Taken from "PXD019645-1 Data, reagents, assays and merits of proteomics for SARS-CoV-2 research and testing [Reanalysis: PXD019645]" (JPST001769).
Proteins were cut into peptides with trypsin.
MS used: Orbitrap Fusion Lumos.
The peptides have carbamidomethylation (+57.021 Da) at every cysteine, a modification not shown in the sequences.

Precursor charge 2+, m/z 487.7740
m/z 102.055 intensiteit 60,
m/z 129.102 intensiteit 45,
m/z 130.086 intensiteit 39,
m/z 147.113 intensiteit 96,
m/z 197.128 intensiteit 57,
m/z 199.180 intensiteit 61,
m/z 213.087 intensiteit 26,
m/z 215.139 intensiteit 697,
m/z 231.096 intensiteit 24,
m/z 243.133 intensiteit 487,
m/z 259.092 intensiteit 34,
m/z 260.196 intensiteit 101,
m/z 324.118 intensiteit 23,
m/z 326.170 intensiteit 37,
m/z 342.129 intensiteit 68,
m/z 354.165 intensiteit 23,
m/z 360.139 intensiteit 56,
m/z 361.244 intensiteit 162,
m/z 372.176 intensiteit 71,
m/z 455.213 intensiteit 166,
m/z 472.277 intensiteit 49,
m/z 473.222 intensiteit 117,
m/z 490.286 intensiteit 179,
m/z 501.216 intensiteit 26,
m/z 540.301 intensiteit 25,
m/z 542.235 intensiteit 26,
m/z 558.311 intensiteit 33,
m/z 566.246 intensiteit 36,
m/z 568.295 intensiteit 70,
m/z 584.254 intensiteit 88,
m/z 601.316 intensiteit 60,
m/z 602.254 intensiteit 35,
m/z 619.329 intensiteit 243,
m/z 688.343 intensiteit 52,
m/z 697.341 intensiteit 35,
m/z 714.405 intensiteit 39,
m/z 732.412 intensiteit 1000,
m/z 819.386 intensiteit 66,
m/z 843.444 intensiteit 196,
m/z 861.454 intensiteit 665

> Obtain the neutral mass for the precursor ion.
In daltons, 973.533, from (m/z − 1.00728) × 2.

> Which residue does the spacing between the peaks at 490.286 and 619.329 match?
Gap 129.043: glutamate (E), residue mass 129.043.

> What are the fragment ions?
147.113 -> y1; 260.196 -> y2; 361.244 -> y3; 490.286 -> y4; 619.329 -> y5; 732.412 -> y6; 861.454 -> y7; 243.133 -> b2; 129.102 -> y1-H2O; 130.086 -> y1-NH3; 472.277 -> y4-H2O; 601.316 -> y5-H2O; 714.405 -> y6-H2O; 843.444 -> y7-H2O; 697.341 -> b6-H2O; 215.139 -> a2; 213.087 -> int(ET-H2O); 231.096 -> int(ET); 259.092 -> int(EE); 342.129 -> int(EET-H2O); 354.165 -> int(ELE-H2O); 360.139 -> int(EET); 372.176 -> int(ELE); 473.222 -> int(LEET); 501.216 -> int(ELEE); 102.055 -> Imm-E

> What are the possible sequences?
IELEETIK
Reliability: 99%

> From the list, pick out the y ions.
y1, y2, y3, y4, y5, y6 and y7.

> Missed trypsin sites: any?
It has none.

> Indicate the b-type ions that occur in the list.
b2.